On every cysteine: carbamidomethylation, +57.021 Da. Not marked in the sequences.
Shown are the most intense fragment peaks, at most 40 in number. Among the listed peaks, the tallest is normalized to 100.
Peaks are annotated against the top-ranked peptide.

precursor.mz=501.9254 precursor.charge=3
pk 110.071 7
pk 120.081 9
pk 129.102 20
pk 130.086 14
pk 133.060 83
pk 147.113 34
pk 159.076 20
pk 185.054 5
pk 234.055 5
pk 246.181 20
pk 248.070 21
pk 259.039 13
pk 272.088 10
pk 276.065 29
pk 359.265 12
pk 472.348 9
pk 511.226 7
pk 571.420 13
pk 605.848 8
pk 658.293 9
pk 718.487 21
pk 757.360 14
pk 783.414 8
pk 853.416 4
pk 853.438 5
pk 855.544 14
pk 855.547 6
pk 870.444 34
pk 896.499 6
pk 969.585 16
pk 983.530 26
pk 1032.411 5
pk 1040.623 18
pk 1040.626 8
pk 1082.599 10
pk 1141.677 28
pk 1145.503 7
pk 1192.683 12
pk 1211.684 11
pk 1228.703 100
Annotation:
147.113 → y1 +K
246.181 → y2 +V
359.265 → y3 +L
472.348 → y4 +I
571.420 → y5 +V
718.487 → y6 +F
855.544 → y7 +H
969.585 → y8 +N
1040.626 → y9 +A
1141.677 → y10 +T
1228.703 → y11 +S
276.065 → b2 +DC
1032.411 → b9
1145.503 → b10 +I
129.102 → y1-H2O
130.086 → y1-NH3
1211.684 → y11-NH3
605.848 → y11-H2O²⁺
248.070 → a2
110.071 → Imm-H
120.081 → Imm-F
Matches:
1) DCSTANHFVILVK: high
Precursor mass error: -0.5 ppm
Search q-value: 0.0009
Source protein: Lipoprotein (A0A1Z5KX70)
Location: 699-711
Species: Ornithodoros moubata
Neutral mass: 1502.754 Da

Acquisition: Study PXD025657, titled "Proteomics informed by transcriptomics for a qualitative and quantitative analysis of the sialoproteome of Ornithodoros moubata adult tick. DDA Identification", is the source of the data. This sample is of Ornithodoros moubata origin. Experimental condition: material: saliva; time: adult. For digestion, trypsin was used. The mass spectrometer was TripleTOF 6600.